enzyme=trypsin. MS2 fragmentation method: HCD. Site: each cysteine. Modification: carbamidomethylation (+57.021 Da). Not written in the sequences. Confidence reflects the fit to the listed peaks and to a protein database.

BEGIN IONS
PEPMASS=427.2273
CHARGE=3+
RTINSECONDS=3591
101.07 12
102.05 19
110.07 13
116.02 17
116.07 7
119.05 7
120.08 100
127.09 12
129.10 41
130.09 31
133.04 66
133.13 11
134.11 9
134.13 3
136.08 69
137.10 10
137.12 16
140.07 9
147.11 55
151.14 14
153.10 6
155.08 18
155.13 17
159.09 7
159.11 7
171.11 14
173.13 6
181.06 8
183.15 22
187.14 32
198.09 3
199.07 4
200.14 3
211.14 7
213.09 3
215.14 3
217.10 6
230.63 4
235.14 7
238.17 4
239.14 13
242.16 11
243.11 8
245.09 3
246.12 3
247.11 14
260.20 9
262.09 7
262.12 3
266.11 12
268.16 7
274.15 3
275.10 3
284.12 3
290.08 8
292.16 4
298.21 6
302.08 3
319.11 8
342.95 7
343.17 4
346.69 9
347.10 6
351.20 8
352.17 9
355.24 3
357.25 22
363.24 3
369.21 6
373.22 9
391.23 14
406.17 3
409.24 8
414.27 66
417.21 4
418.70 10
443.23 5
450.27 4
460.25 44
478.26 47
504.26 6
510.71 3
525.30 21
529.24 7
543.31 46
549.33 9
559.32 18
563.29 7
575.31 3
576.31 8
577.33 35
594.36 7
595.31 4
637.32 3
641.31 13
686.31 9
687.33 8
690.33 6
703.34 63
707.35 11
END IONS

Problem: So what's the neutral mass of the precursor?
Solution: The neutral mass is 1278.660 Da, from (m/z − 1.00728) × 3.

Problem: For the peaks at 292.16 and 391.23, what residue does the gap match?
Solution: The interval measures 99.07 and matches valine (V), residue mass 99.07.

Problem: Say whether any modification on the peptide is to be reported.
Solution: No.

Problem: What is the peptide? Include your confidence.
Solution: KYVSVCEGPLK
Reliability: almost certain
Could also be: none in contention

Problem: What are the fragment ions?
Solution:
ion	m/z
imm(Y)	136.08
y4	414.27
imm(C(cam))	133.04
y6	703.34
y1	147.11
b4	478.26
y5	543.31
b4-18	460.25
y1-18	129.10
b5	577.33
y1-17	130.09
y3	357.25
int(PL-28)	183.15
y5-18	525.30
imm(E)	102.05
int(GP)	155.08
b5-18	559.32
b3	391.23
int(EGP-18)	266.11
int(GP-28)	127.09
a5	549.33
y6^2	352.17
b3-18	373.22
y6-17	686.31
y2	260.20
int(CE)	290.08
int(GPL)	268.16
int(CE-28)	262.09
int(PL)	211.14
int(CEG)	347.10
b4-18^2	230.63
a4	450.27
b2	292.16
y6-18^2	343.17
b2-18	274.15
int(EGP)	284.12
a3	363.24

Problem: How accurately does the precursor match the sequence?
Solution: Calculation gives m/z 427.2287, hence an error of -3.2 ppm.